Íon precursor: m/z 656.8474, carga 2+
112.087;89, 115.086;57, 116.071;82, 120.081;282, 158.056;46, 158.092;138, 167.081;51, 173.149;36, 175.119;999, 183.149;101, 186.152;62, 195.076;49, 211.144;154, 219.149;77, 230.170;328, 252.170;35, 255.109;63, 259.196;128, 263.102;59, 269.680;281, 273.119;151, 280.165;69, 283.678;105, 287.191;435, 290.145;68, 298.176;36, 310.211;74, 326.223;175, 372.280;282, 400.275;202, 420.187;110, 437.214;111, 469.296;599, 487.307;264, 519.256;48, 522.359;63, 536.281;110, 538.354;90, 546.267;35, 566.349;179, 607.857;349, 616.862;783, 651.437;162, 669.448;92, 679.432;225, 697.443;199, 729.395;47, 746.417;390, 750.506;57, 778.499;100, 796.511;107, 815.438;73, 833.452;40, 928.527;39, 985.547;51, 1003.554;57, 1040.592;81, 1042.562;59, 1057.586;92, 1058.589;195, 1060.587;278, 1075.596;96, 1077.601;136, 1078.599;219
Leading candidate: [TMT6plex]-GIS[Phospho]PIVFDR
Match probability: 99%
Formula: C54[13C]4H95N13[15N]O18P | Monoisotopic mass: 1311.6791 Da | Matched intensity: 58% | Bond coverage: 7 of 8 | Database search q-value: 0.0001 | Source protein: YTH domain-containing protein 1 (YTHDC1, Q96MU7) | Location: 306-314 | Measured neutral mass: 1311.680 Da | Order taken from the database: P4-I5
Interpreted peaks: 175.119 = y1 | 469.296 = b3-H3PO4 | 287.191 = b1 | 746.417 = y6 | 607.857 = prec-H3PO4++ | 230.170 = whole tag | 372.280 = a2 | 120.081 = imm(F) | 679.432 = b5-H3PO4 | 400.275 = b2 | 566.349 = b4-H3PO4 | 211.144 = internal-PI | 273.119 = y2-NH3 | 158.092 = y1-NH3 | 259.196 = a1 | 437.214 = y3 | 420.187 = y3-NH3 | 536.281 = y4 | 183.149 = internal-PI-CO | 778.499 = b6-H3PO4 | 112.087 = imm(R-NH3) | 1040.592 = b8-H3PO4 | 310.211 = internal-PIV | 815.438 = y7-H3PO4 | 290.145 = y2 | 263.102 = internal-FD | 519.256 = y4-NH3 | 729.395 = y6-NH3 | 928.527 = y8-H3PO4

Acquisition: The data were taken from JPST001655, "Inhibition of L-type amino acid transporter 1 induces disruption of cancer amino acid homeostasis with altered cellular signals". The sample derives from Homo sapiens. Conditions of this sample: material: biliary tract cancer cells; strain: KKU-100; time: 15 min; extract: Fe(III)-IMAC phosphopeptide enrichment. Enzymatic digestion was performed using trypsin. Source instrument: Q Exactive.